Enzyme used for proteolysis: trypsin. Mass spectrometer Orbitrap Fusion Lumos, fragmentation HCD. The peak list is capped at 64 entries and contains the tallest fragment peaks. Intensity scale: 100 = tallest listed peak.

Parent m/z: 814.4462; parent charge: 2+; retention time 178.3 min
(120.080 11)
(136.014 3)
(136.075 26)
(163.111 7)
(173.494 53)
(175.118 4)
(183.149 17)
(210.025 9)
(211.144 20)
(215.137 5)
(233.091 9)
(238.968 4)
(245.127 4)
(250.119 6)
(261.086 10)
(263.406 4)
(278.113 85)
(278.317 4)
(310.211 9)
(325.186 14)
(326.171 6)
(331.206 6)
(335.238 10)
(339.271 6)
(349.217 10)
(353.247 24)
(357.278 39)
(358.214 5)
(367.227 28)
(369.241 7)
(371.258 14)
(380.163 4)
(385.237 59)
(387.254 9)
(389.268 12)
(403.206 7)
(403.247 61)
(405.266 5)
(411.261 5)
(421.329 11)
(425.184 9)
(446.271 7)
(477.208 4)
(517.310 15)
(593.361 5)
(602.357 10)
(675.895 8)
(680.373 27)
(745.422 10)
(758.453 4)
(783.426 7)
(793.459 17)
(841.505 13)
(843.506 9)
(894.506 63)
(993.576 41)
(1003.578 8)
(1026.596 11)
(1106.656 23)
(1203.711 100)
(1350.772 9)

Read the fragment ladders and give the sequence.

Precursor neutral mass is 1626.878 Da (m/z 814.4462, charge state 2+).

y series from the C-terminal end, starting value H2O + H+ (19.018):
y1 175.118: +156.100 = R
y 446.271: +271.153 = a gap, not read here
y 517.310: +71.039 = A
y 680.373: +163.063 = Y
y 793.459: +113.086 = L/I
y 894.506: +101.047 = T
y 993.576: +99.070 = V
y 1106.656: +113.080 = L/I
y 1203.711: +97.055 = P
y 1350.772: +147.061 = F
Remaining mass between the last y ion and MH+: 277.11 = a gap, perhaps N + Y

The b series goes from the N-terminus, and its starting value is a proton (1.007):
b2 278.113: +277.106 = a gap, perhaps N + Y
b3 425.184: +147.071 = F

Reading, N- to C-terminus: [gap 277.106]FPLVTLYA[gap 271.153]R (unresolved stretches are given as masses). L = Leu or Ile.

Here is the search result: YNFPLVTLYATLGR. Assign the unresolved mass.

Gap 277.106 -> YN (277.106)
Gap 271.153 -> TLG (271.153)
The peptide's calculated mass is 1626.877 Da.

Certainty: confident
Ion assignments: y1 (175.12), y4 (446.27), y5 (517.31), y6 (680.37), y7 (793.46), y8 (894.51), y9 (993.58), y10 (1106.66), y11 (1203.71), y11 2+ (602.36), y12 (1350.77), y12 2+ (675.90), b2 (278.11), b3 (425.18), y11-H2O 2+ (593.36), b2-NH3 (261.09), a2 (250.12), PL-CO internal (183.15), PL internal (211.14), FP internal (245.13), PLV internal (310.21), FPL internal (358.21), PLVT internal (411.26), imm F (120.08), imm Y (136.08)